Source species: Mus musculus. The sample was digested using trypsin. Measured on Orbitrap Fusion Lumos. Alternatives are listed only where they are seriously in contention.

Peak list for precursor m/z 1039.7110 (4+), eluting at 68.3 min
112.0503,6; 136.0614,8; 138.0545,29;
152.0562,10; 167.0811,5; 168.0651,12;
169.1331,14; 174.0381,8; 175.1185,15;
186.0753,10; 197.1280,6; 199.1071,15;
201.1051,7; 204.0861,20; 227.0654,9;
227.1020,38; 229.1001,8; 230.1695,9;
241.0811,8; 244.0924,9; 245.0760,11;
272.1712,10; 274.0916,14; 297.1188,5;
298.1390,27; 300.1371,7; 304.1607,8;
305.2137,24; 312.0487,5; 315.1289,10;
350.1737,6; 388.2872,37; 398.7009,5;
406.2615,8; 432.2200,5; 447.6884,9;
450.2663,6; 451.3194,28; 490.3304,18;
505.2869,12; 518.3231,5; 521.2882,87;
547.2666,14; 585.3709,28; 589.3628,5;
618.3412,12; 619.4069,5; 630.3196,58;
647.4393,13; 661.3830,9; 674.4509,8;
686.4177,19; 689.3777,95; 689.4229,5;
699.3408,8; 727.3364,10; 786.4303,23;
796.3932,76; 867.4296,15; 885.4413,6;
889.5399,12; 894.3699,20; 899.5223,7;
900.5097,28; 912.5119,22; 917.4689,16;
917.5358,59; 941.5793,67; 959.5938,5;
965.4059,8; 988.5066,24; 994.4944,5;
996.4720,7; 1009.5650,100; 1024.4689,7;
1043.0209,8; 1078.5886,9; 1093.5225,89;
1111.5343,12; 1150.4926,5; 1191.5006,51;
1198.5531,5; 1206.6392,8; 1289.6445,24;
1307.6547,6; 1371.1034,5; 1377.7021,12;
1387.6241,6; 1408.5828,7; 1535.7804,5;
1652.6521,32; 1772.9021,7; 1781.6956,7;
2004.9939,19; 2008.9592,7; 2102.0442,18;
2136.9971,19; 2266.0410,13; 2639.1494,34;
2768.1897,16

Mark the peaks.
y1: 175.1185
internal-PEA: 298.1390
internal-APM: 300.1371
y2: 304.1607
whole tag: 305.2137
y6-H3PO4^2: 350.1737
y7-H3PO4^2: 398.7009
b1: 406.2615
y3: 432.2200
y7^2: 447.6884
internal-PPPRG: 505.2869
b2: 521.2882
y10-H3PO4^2: 547.2666
b3: 618.3412
y5: 630.3196
a4: 661.3830
b4: 689.3777
y6-H3PO4: 699.3408
b5: 786.4303
y7-H3PO4: 796.3932
y8-H3PO4: 867.4296
y7: 894.3699
b6: 917.4689
y8: 965.4059
b7: 988.5066
y9-H3PO4: 996.4720
y10-H3PO4: 1093.5225
y10: 1191.5006
b19^2: 1198.5531
y12-H3PO4: 1289.6445
y12: 1387.6241
b16: 2008.9592

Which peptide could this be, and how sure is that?
[TMTpro]-TDPAPMAPPPRGEEEEEEEEDEPVPEAPS[Phospho]PTQER (confidence 0.99)

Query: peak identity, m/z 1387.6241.
The annotation at m/z 1387.6241 is y12, which stands for the last 12 residues (PVPEAPSPTQER), charge 1+.

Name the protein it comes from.
CAP-Gly domain-containing linker protein 3 (Clip3, B9EHT4), residues 4 to 37.

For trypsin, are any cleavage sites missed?
1, located after R11.